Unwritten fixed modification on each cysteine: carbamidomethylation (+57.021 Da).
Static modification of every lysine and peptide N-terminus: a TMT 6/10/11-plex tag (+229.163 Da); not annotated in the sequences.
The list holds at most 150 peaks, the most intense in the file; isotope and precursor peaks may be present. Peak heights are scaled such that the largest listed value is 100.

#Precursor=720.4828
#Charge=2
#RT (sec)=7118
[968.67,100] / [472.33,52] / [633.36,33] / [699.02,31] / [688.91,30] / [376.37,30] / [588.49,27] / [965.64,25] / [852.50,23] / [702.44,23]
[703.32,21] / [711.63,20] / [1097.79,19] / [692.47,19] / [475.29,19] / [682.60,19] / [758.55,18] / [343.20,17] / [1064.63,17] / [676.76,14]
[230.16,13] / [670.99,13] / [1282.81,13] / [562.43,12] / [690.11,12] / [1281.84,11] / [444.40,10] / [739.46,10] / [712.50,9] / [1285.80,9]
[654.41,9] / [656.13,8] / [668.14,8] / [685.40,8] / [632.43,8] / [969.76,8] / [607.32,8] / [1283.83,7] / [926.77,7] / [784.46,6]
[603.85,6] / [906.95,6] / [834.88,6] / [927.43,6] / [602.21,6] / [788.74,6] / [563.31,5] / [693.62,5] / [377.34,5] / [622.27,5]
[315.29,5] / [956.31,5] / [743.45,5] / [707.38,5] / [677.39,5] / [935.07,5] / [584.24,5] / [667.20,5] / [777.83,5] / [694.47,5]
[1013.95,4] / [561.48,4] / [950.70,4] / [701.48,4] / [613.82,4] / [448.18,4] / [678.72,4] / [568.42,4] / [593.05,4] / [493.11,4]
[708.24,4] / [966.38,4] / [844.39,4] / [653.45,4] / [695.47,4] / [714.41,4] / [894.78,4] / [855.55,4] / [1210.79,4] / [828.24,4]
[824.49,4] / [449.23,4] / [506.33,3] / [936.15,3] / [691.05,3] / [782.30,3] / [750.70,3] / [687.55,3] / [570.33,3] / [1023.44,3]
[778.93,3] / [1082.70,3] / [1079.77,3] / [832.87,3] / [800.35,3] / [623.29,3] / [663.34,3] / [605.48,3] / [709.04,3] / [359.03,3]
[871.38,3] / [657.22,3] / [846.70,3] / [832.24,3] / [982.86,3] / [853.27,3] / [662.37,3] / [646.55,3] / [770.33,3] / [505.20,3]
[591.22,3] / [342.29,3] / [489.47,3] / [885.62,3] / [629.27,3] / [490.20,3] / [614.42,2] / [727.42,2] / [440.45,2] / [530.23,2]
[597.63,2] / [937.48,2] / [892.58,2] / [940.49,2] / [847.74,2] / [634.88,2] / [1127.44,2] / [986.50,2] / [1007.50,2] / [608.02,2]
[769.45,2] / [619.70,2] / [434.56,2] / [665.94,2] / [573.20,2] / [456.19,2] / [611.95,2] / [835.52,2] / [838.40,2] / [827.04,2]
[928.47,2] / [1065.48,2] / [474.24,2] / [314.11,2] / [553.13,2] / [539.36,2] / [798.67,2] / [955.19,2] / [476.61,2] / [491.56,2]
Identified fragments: 376.37 y1 | 475.29 y2 | 588.49 y3 | 701.48 y4 | 758.55 y5 | 968.67 y7 | 1097.79 y8 | 343.20 b1 | 472.33 b2 | 682.60 b4 | 739.46 b5 | 852.50 b6 | 965.64 b7 | 1064.63 b8 | 315.29 a1 | 444.40 a2 | 654.41 a4 | 711.63 p-H2O++ | 377.34 y1 iso1 | 969.76 y7 iso1 | 1065.48 b8 iso1
Possible sequences:
1. LEPLGIIVK (prob. 99%)
PTMs: only the fixed ones | Formula: C63[13C]8H124N12[15N]2O16 | Calculated mass: 1438.9529 Da | Mass error: -1.3 ppm | Share of listed intensity explained: 39% | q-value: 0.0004 | Taxon: Homo sapiens

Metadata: The sample is from Homo sapiens. Conditions of this sample: fraction: 2. Proteins were cut into peptides with trypsin. Precursors were fragmented using CID; instrument: Orbitrap Fusion Lumos. Fragment masses are of low resolution, good to about 0.5 m/z.